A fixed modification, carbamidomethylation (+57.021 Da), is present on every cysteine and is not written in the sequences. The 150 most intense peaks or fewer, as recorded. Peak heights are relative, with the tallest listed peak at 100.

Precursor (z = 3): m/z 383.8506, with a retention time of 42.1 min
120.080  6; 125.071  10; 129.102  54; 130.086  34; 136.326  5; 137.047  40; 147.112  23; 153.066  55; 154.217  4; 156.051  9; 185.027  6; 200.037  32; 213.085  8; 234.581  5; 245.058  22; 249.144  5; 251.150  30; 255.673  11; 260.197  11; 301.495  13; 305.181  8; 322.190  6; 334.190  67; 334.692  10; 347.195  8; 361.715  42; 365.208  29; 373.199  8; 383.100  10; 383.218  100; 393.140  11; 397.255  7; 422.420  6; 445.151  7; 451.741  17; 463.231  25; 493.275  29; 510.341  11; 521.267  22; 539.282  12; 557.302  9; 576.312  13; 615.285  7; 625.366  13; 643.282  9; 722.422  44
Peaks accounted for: 129.102 -> y1-H2O | 130.086 -> y1-NH3 | 147.112 -> y1 | 255.673 -> y4++ | 260.197 -> y2 | 361.715 -> y6++ | 397.255 -> y3 | 463.231 -> int PDLH | 510.341 -> y4 | 576.312 -> int PDLHL | 625.366 -> y5 | 722.422 -> y6
Plausible peptides:
1) IS[Phospho]M[Oxidation]PDLHLK	99%
Mods: phosphorylation on S2 and oxidation on M3; Calculated monoisotopic mass: 1148.5301 Da; Intensity explained: 32%; Cleavages seen: 6 of 8; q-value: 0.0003

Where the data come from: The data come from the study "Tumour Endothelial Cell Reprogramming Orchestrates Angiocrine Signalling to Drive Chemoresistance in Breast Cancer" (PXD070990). Sample species: Mus musculus. Sample details: strain: MMTV-PyMT tumour-derived cancer cells; material: cultured tumour epithelial cells; time: 2 days; extract: phosphopeptides (TiO2 enrichment). Protein digestion was performed with trypsin. What were the spectra measured on? Q Exactive.